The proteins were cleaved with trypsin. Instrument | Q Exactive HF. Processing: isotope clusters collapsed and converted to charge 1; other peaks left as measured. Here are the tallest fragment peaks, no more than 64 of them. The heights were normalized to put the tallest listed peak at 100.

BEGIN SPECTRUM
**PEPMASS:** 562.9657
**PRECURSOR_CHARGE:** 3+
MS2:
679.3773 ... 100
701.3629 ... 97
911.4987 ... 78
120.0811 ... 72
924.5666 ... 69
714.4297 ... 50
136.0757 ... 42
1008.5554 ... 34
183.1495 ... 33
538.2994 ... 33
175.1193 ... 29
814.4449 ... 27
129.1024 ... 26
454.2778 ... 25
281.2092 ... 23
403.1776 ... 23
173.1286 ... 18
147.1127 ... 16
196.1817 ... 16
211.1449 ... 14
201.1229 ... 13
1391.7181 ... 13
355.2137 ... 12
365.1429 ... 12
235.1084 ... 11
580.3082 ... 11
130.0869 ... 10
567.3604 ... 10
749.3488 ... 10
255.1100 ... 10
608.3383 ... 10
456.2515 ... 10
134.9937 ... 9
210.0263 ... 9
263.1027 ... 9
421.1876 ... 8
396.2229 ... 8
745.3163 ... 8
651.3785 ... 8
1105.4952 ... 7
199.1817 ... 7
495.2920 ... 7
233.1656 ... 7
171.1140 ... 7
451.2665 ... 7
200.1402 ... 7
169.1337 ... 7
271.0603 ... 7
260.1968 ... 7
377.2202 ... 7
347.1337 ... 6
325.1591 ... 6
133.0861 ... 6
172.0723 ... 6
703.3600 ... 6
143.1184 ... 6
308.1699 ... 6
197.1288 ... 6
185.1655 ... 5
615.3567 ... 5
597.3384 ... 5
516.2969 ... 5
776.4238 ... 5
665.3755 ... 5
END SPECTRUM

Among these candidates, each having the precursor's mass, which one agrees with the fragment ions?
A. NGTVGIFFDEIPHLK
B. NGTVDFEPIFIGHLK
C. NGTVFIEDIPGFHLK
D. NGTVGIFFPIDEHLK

Choice B, NGTVDFEPIFIGHLK. Number of matched b and y ions: 3 for A, 7 for B, 3 for C and 3 for D.

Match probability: 0.99
What each peak is:
m/z 120.0811: F immonium
m/z 129.1024: y1-H2O
m/z 130.0869: y1-NH3
m/z 147.1127: y1
m/z 172.0723: b2
m/z 255.1100: b3-H2O
m/z 260.1968: y2
m/z 308.1699: int(IGH)
m/z 454.2778: y4
m/z 567.3604: y5
m/z 665.3755: int(PIFIGH)
m/z 714.4297: y6
m/z 745.3163: b7-H2O
m/z 924.5666: y8